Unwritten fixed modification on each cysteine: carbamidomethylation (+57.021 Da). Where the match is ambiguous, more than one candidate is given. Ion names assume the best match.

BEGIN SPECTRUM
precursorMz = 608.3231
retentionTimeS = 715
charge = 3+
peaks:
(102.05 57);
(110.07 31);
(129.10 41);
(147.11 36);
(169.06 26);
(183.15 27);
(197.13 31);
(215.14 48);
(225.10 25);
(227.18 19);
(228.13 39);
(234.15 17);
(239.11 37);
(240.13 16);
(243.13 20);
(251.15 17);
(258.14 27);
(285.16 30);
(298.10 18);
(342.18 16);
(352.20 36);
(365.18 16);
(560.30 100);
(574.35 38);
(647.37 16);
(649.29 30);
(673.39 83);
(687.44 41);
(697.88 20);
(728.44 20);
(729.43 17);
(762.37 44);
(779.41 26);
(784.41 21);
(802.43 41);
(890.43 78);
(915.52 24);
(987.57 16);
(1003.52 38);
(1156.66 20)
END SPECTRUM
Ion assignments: a(1) 102.05, Imm-H 110.07, y(1)-H2O 129.10, y(1) 147.11, b(2)-H2O 169.06, int IT-H2O 197.13, int IT 215.14, int NL 228.13, int TH 239.11, int EI 243.13, int HL 251.15, y(2)-H2O 258.14, int IGN 285.16, b(3)-H2O 298.10, int ITH 352.20, y(5) 560.30, y(11)^2+ 647.37, b(6)-H2O 649.29, y(6) 673.39, y(12)^2+ 697.88, b(7)-H2O 762.37, y(7)-H2O 784.41, y(7) 802.43, b(8)-H2O 890.43, y(8) 915.52, b(9)-H2O 1003.52, y(10) 1156.66
Best hit: EGEITHLQLEIGNLEK, very high
Elemental formula: C79H131N21O28
Mass error: +0.1 ppm
Matched intensity: 77%
Bonds covered: 8 of 15
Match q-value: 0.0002
Precursor neutral mass: 1821.947 Da

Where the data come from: Digestion of the proteins employed trypsin. MS/MS acquired on Orbitrap Fusion Lumos.